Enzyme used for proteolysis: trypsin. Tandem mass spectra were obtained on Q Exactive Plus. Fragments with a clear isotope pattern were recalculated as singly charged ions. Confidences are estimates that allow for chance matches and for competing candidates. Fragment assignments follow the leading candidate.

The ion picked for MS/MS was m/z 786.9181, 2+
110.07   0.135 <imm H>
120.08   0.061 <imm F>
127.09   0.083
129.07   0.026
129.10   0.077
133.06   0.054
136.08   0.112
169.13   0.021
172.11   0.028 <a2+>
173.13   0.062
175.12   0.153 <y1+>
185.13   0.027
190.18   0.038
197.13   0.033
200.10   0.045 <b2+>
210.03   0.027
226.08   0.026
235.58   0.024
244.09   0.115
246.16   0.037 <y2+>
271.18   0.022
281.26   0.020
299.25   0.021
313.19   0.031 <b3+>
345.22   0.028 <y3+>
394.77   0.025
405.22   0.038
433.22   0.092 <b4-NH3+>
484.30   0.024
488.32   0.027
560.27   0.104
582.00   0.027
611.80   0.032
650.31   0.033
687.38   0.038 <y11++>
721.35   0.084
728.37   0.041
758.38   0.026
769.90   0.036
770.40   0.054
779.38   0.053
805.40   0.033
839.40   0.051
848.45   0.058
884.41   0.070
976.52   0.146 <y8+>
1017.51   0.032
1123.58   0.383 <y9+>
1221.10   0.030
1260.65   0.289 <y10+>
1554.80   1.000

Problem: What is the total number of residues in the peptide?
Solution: 13 residues in total.

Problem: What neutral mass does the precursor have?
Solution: The expression (m/z − 1.00728) × 2 evaluates to 1571.822 Da.

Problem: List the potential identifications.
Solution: {"QALHFQQVFEVAR": "99%"}

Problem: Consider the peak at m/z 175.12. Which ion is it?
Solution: For m/z 175.12, the assignment is y1+: the last residue (R), charge 1+.

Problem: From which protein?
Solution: Arginine--tRNA ligase (argS, Q9HUC8), residues 344 to 356.

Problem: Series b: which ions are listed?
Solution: b2 and b3.

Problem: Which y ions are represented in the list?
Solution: y1, y2, y3, y8, y9, y10 and y11.